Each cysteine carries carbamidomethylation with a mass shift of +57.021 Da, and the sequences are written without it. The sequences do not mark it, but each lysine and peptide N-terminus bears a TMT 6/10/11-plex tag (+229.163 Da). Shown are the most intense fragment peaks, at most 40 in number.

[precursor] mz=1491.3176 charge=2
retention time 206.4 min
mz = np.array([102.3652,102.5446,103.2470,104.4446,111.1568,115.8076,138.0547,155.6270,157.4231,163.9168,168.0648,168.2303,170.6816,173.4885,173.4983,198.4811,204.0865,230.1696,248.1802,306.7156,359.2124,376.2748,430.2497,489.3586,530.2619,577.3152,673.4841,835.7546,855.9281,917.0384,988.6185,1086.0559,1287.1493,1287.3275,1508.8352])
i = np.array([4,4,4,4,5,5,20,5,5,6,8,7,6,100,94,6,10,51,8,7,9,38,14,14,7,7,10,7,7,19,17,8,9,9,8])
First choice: EAFLNTEDKGDSLDSVEALIK
Confidence in the match: 90%
Modified residues: only the fixed ones
Calculated mass: 2980.6213 Da
Share of listed intensity explained: 33%
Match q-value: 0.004
Protein match: Spectrin alpha chain, non-erythrocytic 1 (SPTAN1, A0A0B8RZ36)
Residues: 1445-1465
Organism: Sus scrofa
Ions assigned: 376.2748: y1; 489.3586: y2; 673.4841: y4; 988.6185: y7; 917.0384: y13(2+); 359.2124: b1; 430.2497: b2; 577.3152: b3; 230.1696: tag ion

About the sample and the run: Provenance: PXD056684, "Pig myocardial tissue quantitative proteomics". Sample: Sus scrofa domesticus. Experimental condition: strain: Large White; material: myocardial tissue. Digest: trypsin. The spectra come from Orbitrap Fusion, and fragmentation was by HCD.